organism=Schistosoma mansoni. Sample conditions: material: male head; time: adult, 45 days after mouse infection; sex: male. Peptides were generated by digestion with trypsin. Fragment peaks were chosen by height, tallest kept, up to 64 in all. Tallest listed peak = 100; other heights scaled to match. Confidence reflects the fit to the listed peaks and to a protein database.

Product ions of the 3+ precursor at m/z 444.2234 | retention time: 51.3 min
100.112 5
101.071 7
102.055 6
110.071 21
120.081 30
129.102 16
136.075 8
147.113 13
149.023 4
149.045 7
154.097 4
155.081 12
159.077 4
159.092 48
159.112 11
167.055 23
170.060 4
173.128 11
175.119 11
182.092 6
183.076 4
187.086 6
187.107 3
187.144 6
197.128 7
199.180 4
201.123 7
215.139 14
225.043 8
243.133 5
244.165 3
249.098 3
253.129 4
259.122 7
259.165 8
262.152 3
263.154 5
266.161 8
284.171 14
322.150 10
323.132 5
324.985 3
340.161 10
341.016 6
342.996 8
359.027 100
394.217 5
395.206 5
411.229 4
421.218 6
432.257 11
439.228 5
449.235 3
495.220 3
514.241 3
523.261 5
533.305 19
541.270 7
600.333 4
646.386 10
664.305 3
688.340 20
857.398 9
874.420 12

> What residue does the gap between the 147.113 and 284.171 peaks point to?
For a gap of 137.058, the match is histidine (H), with residue mass 137.059.

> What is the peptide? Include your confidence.
QAASVWFEQHK (99%)

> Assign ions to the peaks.
imm W (159.092), imm F (120.081), imm H (110.071), y5 (688.340), y1-H2O (129.102), y2 (284.171), y1 (147.113), y6 (874.420), b4-H2O (340.161), y6-NH3 (857.398), y2-H2O (266.161), a1 (101.071), y4 (541.270), b2-H2O (182.092), imm E (102.055), y4-H2O (523.261), b5-H2O (439.228), y3-NH3 (395.206), y3-H2O (394.217), b3-H2O (253.129), b2-NH3 (183.076)